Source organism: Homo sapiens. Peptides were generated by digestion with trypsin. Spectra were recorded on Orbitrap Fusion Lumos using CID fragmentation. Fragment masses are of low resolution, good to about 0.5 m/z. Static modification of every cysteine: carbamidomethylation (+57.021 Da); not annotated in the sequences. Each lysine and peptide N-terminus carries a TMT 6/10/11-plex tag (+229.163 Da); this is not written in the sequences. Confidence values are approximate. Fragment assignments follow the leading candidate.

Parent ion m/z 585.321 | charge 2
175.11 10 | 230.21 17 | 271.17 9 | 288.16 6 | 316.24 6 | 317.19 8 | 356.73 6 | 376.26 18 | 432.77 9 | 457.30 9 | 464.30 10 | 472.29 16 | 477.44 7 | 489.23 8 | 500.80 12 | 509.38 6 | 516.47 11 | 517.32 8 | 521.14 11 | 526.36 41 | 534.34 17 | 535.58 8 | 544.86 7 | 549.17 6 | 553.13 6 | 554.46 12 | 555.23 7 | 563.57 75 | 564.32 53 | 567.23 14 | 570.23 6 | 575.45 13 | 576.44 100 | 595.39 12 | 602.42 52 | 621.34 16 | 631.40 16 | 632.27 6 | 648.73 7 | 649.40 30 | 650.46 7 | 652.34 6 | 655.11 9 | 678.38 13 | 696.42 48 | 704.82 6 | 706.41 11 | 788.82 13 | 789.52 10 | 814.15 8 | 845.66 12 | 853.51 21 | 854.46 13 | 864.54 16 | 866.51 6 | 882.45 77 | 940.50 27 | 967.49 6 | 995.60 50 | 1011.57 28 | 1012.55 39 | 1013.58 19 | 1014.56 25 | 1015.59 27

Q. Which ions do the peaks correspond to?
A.
y(1)	175.11
y(2)-NH3	271.17
y(2)	288.16
b(1)	317.19
y(3)-NH3	457.30
b(2)	464.30
a(3)	567.23
y(4)	575.45
p-H2O++	576.44
b(3)	595.39
b(4)-H2O	678.38
b(4)	696.42
y(5)	706.41
y(6)	853.51
y(6) M+1	854.46
b(5)-H2O	864.54
b(5)	882.45
a(6)	967.49
b(6)	995.60

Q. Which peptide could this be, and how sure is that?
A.
- SFMTWLR - almost certain

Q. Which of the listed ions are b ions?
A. b1, b2, b3, b4, b5 and b6.

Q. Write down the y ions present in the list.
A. y1, y2, y4, y5 and y6.

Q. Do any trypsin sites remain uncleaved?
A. Missed cleavages: none.

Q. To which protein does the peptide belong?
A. Mediator of RNA polymerase II transcription subunit 27 (MED27, Q6P2C8), residues 265 to 271.